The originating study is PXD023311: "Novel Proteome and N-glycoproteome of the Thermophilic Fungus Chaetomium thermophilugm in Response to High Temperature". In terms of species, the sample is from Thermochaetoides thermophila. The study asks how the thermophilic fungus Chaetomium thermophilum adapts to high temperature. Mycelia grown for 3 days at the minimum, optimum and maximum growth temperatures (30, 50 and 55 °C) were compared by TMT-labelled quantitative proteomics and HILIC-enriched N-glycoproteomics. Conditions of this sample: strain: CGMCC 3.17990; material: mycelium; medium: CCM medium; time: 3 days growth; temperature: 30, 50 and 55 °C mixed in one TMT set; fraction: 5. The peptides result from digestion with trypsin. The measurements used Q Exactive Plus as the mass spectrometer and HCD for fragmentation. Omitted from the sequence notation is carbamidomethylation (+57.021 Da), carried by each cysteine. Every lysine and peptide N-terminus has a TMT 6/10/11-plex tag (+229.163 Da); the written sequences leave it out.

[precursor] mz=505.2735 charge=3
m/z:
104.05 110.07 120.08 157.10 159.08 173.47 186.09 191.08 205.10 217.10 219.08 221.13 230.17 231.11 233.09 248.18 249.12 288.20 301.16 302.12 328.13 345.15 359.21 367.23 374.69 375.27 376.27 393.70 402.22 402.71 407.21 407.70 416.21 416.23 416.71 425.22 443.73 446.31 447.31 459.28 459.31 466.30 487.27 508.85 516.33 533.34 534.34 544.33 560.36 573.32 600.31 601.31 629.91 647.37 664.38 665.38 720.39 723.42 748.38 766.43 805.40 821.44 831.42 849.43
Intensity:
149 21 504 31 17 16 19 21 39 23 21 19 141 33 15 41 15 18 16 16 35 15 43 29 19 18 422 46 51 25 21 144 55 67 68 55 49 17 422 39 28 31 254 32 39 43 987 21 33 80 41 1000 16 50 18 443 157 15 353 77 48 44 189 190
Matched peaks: 601.31: b4, 534.34: y3, 120.08: immonium F, 665.38: y4, 376.27: y1, 447.31: y2, 748.38: b5, 487.27: b3, 849.43: b6, 831.42: b6-H2O, 720.39: a5, 104.05: immonium M, 230.17: cleaved tag, 573.32: a4, 766.43: y5, 416.23: b2, 647.37: y4-H2O, 821.44: a6, 359.21: b1, 516.33: y3-H2O, 459.28: a3, 205.10: int. TM-CO, 231.11: int. FT-H2O, 219.08: int. MS, 191.08: int. MS-CO, 221.13: int. FT-CO, 159.08: int. SA, 249.12: int. FT, 233.09: int. TM
ID: EGANFTMSAK [almost certain]
Modified residues: only the fixed ones
Monoisotopic mass: 1512.8012 Da
Mass error: -1.7 ppm
Cleavages seen: 9 of 9
From protein: Rho GDP-dissociation inhibitor-like protein (CTHT_0036910, G0S7N0)
Protein's organism: Chaetomium thermophilum
Neutral mass: 1512.799 Da
Stretches of unproven order: none